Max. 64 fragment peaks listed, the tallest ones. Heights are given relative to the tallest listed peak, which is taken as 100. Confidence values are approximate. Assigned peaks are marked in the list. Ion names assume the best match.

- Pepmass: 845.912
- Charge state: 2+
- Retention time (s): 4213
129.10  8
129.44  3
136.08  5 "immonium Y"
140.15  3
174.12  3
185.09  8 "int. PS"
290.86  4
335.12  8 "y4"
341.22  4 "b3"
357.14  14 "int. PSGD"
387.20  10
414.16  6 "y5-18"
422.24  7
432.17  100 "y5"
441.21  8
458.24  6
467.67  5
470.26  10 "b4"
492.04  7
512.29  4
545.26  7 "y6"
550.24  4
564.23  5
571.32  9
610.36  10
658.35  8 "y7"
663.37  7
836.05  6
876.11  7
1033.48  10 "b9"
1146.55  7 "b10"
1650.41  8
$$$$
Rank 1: IVQEIDYGDILPSGDG
ID confidence: 90%
Calculated mass: 1689.8097 Da | Matched intensity: 60% | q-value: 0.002 | Species: Homo sapiens | Neutral mass: 1689.809 Da | Order not fixed by the main ion series: I1-Q3, I5-D9, S13-G16

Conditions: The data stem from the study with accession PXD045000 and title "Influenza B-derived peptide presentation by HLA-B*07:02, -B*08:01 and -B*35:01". The sample derives from Homo sapiens. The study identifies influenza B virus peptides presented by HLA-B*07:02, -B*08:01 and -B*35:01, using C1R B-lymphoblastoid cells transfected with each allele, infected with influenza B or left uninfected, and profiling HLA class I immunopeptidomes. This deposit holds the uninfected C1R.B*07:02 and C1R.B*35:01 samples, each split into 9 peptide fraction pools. Recorded for this sample: strain: C1R.B*07:02; material: B-lymphoblastoid cells; genotype: transfected with HLA-B*07:02; treatment: uninfected; extract: HLA class I peptides immunopurified with W6/32 antibody; fraction: pool 2. Was there a digestion step? No, the peptides were measured without protease treatment. Acquisition instrument: Q Exactive.